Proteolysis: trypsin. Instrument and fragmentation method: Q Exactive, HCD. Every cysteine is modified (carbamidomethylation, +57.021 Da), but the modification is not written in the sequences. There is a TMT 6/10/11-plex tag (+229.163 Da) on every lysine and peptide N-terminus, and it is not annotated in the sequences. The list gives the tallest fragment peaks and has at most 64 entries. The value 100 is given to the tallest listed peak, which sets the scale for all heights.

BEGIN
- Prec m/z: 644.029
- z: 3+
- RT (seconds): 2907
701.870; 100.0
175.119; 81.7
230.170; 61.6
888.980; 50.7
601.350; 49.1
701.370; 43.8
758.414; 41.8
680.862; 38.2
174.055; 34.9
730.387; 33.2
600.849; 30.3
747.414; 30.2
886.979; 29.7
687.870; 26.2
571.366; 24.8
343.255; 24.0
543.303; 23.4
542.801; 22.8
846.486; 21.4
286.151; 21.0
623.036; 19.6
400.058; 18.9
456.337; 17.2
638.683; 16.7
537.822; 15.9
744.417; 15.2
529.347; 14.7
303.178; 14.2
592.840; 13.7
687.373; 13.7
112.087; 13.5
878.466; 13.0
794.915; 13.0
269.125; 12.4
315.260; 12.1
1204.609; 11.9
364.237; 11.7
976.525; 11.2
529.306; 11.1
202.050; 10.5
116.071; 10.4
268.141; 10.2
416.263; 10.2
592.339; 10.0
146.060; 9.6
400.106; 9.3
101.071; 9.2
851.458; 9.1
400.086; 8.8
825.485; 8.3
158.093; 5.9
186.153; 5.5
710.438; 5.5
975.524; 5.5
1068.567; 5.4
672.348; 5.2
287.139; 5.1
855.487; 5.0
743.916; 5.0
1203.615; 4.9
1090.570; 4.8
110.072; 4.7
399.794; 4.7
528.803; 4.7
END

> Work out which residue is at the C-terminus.
Arginine [R].

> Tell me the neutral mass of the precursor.
1929.065 Da, which is the difference m/z − 1.00728 multiplied by 3.

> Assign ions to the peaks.
175.12 [y(1)], 230.17 [cleaved tag], 701.37 [b(9)^2], 730.39 [y(5)-NH3], 747.41 [y(5)], 571.37 [b(3)], 343.26 [b(1)], 543.30 [b(7)^2+i], 542.80 [b(7)^2], 846.49 [y(6)], 286.15 [y(2)-NH3], 456.34 [b(2)], 529.35 [y(4)], 303.18 [y(2)], 592.84 [b(8)^2+i], 112.09 [R-NH3 immonium], 315.26 [a(1)], 364.24 [b(4)^2], 416.26 [y(3)], 592.34 [b(8)^2], 101.07 [Q immonium], 158.09 [y(1)-NH3], 710.44 [b(4)-NH3], 975.52 [y(7)], 1203.62 [y(9)]

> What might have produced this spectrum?
#1 LLDRNNEVW[Dioxidation]LIQR | very likely

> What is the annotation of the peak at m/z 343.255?
That peak, m/z 343.255, is b(1): the first residue (L), charge 1+.

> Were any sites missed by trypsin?
The enzyme failed to cut after R4, giving a count of 1.

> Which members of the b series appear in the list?
b1, b2, b3, b4, b7, b8 and b9.

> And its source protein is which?
Heme-binding protein 2 (Hebp2, A6JPA3), residues 183 to 195.